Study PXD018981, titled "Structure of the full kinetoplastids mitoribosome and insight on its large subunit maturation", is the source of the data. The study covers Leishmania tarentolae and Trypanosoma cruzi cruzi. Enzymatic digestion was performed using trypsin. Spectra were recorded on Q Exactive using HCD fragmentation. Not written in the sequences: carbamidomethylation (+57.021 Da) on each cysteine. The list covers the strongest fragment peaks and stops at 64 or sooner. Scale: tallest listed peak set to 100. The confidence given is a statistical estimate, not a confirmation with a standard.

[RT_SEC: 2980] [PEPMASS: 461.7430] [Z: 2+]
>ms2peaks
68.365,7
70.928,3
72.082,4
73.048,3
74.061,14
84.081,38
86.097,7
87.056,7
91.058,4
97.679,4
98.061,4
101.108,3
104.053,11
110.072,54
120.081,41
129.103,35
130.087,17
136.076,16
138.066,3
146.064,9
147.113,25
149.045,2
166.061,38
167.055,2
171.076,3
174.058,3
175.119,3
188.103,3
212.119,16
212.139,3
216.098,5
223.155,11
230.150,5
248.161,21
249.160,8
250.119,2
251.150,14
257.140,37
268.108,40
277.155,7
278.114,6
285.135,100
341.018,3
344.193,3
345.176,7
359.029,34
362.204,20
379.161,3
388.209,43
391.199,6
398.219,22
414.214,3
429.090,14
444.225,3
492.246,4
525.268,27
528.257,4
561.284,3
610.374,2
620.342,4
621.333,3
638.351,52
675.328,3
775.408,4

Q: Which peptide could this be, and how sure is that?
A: {"FHLYNTK": 0.99}

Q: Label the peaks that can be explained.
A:
T immonium 74.061
K-NH3 immonium 84.081
L/I immonium 86.097
N immonium 87.056
K immonium 101.108
H immonium 110.072
F immonium 120.081
y1-H2O 129.103
y1-NH3 130.087
Y immonium 136.076
y1 147.113
int(NT-CO) 188.103
int(NT) 216.098
int(HL-CO) 223.155
y2-H2O 230.150
y2 248.161
int(LY-CO) 249.160
int(YN-CO) 250.119
int(HL) 251.150
a2 257.140
int(LY) 277.155
int(YN) 278.114
b2 285.135
y3-H2O 344.193
y3-NH3 345.176
y3 362.204
int(YNT) 379.161
y6++ 388.209
int(LYN) 391.199
b3 398.219
int(HLY) 414.214
int(LYNT) 492.246
y4 525.268
int(HLYN) 528.257
b4 561.284
y5-H2O 620.342
y5 638.351
b5 675.328
y6 775.408